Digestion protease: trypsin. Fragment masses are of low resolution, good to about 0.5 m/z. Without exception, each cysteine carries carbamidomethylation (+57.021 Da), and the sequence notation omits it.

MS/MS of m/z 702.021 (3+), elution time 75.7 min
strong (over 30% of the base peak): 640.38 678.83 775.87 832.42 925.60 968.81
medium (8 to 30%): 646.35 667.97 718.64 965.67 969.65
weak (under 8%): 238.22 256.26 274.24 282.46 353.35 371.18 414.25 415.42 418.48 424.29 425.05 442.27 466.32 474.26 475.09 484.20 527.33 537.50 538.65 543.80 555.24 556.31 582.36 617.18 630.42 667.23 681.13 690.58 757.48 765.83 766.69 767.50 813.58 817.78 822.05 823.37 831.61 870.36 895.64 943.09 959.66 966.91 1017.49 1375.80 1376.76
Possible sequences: {"APSWIDTGLSEMRLEKDR": "99%"}
Modified residues: none
Chemical formula: C90H146N26O30S
Cleavages seen: 10 of 17
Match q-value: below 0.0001
Annotated peaks: 832.42 -> y(14)^2+ | 678.83 -> y(17)^3+ | 775.87 -> y(13)^2+ | 968.81 -> y(16)^2+ | 965.67 -> b(17)^2+ | 646.35 -> y(16)^3+ | 555.24 -> b(5) | 474.26 -> y(7)^2+ | 959.66 -> y(16)-H2O^2+ | 667.23 -> y(11)^2+ | 1017.49 -> y(17)^2+ | 424.29 -> b(4)-H2O | 414.25 -> a(4) | 582.36 -> y(9)^2+ | 442.27 -> b(4) | 274.24 -> y(4)^2+ | 617.18 -> y(15)^3+ | 556.31 -> b(5) iso1